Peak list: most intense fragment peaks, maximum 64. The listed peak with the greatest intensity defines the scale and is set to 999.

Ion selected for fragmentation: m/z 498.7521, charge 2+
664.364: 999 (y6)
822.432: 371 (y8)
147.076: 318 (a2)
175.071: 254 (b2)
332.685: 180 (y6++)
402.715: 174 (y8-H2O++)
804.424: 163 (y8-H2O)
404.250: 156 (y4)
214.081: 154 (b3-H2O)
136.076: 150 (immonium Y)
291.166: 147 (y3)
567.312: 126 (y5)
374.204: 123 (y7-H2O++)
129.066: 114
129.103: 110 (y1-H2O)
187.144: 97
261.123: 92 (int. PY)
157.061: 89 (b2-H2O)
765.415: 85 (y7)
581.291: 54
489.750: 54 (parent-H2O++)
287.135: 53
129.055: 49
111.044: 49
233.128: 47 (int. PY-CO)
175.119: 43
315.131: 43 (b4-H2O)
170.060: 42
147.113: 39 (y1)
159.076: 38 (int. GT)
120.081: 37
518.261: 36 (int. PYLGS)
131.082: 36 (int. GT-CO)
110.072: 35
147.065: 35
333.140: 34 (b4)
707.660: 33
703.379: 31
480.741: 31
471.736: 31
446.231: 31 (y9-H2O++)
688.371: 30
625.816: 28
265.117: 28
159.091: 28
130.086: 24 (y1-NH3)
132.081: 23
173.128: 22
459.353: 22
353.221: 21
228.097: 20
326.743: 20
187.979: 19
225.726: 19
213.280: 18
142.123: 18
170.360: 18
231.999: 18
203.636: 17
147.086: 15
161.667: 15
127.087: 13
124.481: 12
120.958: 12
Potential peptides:
#1 SSGTPYLGSK	near certain
Elemental formula: C43H69N11O16 | Intensity explained: 78% | Source protein: Protein LSM14 homolog B (LSM14B, Q9BX40) | Residues: 4-13 | Precursor neutral mass: 995.490 Da

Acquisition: Species sampled: Homo sapiens. Fragmentation was done with HCD.